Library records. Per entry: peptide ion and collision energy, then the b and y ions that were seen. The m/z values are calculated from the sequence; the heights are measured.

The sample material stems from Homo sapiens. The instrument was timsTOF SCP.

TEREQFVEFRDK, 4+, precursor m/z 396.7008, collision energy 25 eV
1. 940.4887=12 y7+
2. 793.4203=38 y6+
3. 791.3682=14 b6+
4. 694.3519=100 y5+
5. 677.3491=16 y10++
6. 644.2998=19 b5+
7. 599.2986=18 y9++
8. 565.3093=59 y4+
9. 516.2413=24 b4+
10. 470.7480=4 y7++
11. 418.2408=38 y3+
12. 397.2138=43 y6++
13. 396.1878=14 b6++
14. 387.1987=23 b3+
15. 283.1583=26 y4++

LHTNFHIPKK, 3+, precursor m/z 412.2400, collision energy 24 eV
1. 883.5148=70 y7+
2. 769.4719=50 y6+
3. 613.3093=74 b5+
4. 492.7849=37 y8++
5. 485.3446=67 y4+
6. 466.2408=47 b4+
7. 372.2605=81 y3+
8. 275.2078=100 y2+

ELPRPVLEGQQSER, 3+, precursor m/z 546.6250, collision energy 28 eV
1. 991.5571=11 b9+
2. 946.4589=43 y8+
3. 833.3748=42 y7+
4. 805.4930=44 b7+
5. 704.3322=75 y6+
6. 698.3706=84 y12++
7. 692.4090=37 b6+
8. 649.8442=50 y11++
9. 647.3107=29 y5+
10. 560.3115=47 b10++
11. 519.2521=71 y4+
12. 496.2878=33 b4+
13. 496.2822=88 b9++
14. 473.7331=100 y8++
15. 467.7715=66 b8++
16. 391.1936=77 y3+
17. 346.7081=49 b6++
18. 324.1590=92 y5++

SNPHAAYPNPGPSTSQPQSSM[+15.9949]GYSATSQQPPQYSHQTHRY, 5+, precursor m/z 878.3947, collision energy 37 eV
1. 1003.4536=29 b20++
2. 952.4272=21 b9+
3. 929.4350=53 y15++
4. 878.9111=68 y14++
5. 835.3951=40 y13++
6. 741.3315=32 b7+
7. 707.3365=41 y11++
8. 658.8102=50 y10++
9. 602.2807=100 b12++
10. 578.2681=40 b6+
11. 553.7543=48 b11++
12. 476.7172=34 b9++

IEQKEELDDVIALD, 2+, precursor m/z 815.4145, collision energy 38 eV
1. 985.4836=58 b8+
2. 757.3727=44 b6+
3. 628.3301=77 b5+
4. 247.1288=45 y2+
5. 243.1339=100 b2+

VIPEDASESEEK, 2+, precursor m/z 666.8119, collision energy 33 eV
1. 1120.4641=82 y10+
2. 1023.4113=41 y9+
3. 894.3687=58 y8+
4. 779.3417=61 y7+
5. 708.3046=7 y6+
6. 625.3192=53 b6+
7. 621.2726=23 y5+
8. 492.2300=60 y4+
9. 276.1554=85 y2+
10. 213.1598=100 b2+

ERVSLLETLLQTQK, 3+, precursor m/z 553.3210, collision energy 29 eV
1. 960.5360=19 y8+
2. 831.4935=52 y7+
3. 827.4622=61 b7+
4. 756.4250=100 b13++
5. 730.4457=82 y6+
6. 698.4196=81 b6+
7. 617.3617=24 y5+
8. 585.3355=84 b5+
9. 504.2776=94 y4+
10. 472.2514=84 b4+
11. 376.2191=79 y3+
12. 349.7134=83 b6++

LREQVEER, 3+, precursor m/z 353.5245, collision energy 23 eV
1. 626.3621=91 b5+
2. 532.2725=70 y4+
3. 527.2936=80 b4+
4. 473.2411=64 y7++
5. 433.2041=34 y3+
6. 399.2350=88 b3+
7. 304.1616=83 y2+
8. 270.1924=100 b2+

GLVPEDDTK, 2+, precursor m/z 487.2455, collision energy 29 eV
1. 827.3781=15 b8+
2. 803.3781=36 y7+
3. 704.3098=100 y6+
4. 607.2570=25 y5+
5. 478.2144=45 y4+
6. 363.1874=72 y3+
7. 248.1605=31 y2+

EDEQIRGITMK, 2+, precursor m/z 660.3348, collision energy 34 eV
1. 1042.5164=23 b9+
2. 941.4687=41 b8+
3. 828.3846=48 b7+
4. 705.4076=47 y6+
5. 549.3065=100 y5+
6. 492.2850=5 y4+
7. 379.2010=52 y3+

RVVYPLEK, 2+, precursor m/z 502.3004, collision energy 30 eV
1. 857.4880=26 b7+
2. 847.4924=31 y7+
3. 748.4240=12 y6+
4. 728.4454=36 b6+
5. 649.3555=26 y5+
6. 615.3613=24 b5+
7. 518.3085=100 b4+
8. 486.2922=14 y4+
9. 389.2395=33 y3+
10. 355.2452=38 b3+
11. 276.1554=42 y2+

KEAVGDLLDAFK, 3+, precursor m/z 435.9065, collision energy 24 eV
1. 878.4618=53 y8+
2. 600.2988=43 b6+
3. 593.3293=100 y5+
4. 480.2453=90 y4+
5. 365.2183=19 y3+
6. 243.1396=9 b5++

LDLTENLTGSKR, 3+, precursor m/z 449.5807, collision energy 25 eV
1. 1005.5323=53 y9+
2. 904.4847=33 y8+
3. 775.4421=49 y7+
4. 686.3356=47 b6+
5. 661.3992=34 y6+
6. 617.3253=80 y11++
7. 559.8118=62 y10++
8. 548.3151=95 y5+
9. 503.2698=70 y9++
10. 452.7460=100 y8++
11. 447.2674=67 y4+
12. 390.2459=52 y3+
13. 388.2247=43 y7++
14. 331.2032=12 y6++
15. 303.2139=82 y2+

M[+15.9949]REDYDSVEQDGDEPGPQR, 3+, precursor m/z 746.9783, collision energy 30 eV
1. 1685.6232=22 b14+
2. 970.4225=66 y9+
3. 826.3036=9 b6+
4. 663.7997=56 y12++
5. 554.3045=57 y5+
6. 457.1714=100 b7++